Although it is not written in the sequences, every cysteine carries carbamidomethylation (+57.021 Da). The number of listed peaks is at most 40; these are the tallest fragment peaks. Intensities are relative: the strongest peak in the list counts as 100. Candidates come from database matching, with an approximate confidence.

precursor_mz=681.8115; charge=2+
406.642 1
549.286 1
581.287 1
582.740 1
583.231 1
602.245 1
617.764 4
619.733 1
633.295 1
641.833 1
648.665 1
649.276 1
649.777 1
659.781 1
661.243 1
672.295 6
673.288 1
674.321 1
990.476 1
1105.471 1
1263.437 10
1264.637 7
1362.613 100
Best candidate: KEDMEY(+79.97)ALRK 0.60
Fragment annotation: y9++ at 617.76; precursor-NH3++ at 673.29; y8 at 1105.47; precursor at 1362.61

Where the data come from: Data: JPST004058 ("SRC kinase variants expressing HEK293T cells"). Sample source (organism): Homo sapiens. Sample conditions: strain: HEK293T; material: cell lysate; extract: TiO2 phosphopeptide enrichment. The proteins had been digested by trypsin.